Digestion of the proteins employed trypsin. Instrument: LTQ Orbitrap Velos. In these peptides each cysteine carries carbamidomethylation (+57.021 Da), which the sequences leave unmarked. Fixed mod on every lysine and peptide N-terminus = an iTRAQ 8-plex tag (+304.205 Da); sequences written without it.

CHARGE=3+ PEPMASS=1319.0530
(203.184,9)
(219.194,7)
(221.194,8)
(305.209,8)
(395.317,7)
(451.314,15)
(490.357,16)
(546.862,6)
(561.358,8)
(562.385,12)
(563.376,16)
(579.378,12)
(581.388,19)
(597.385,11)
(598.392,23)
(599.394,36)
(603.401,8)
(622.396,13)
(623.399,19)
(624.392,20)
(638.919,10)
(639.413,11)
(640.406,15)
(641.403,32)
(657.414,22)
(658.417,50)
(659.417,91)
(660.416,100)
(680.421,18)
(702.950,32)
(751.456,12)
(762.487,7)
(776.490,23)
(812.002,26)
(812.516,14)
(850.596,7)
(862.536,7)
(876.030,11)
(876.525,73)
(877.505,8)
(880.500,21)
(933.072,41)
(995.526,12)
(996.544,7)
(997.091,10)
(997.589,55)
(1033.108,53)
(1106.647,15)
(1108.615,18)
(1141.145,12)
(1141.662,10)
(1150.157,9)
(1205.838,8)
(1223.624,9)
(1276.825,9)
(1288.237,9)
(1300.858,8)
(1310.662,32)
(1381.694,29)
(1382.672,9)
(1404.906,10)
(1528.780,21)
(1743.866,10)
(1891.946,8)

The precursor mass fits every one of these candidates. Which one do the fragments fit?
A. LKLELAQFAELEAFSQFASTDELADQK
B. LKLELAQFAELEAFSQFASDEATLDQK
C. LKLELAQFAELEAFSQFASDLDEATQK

C = LKLELAQFAELEAFSQFASDLDEATQK.

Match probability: 99%
Interpreted peaks: b10++ at 876.53; b12++ at 997.59; b13++ at 1033.11; b11++ at 933.07; y9 at 1310.66; b7++ at 702.95; y10 at 1381.69; b9++ at 812.00; b8++ at 776.49; y5 at 880.50; y11 at 1528.78; y3 at 680.42; y7 at 1108.62; b14++ at 1106.65; y1 at 451.31; y4 at 751.46; y6 at 995.53; y2 at 579.38; b15-H2O++ at 1141.15; b7 at 1404.91; y13 at 1743.87; b6++ at 638.92; b15-NH3++ at 1141.66; y8 at 1223.62; b6 at 1276.83; b15++ at 1150.16; b5++ at 603.40; intact tag at 305.21; b2 at 850.60; b4++ at 546.86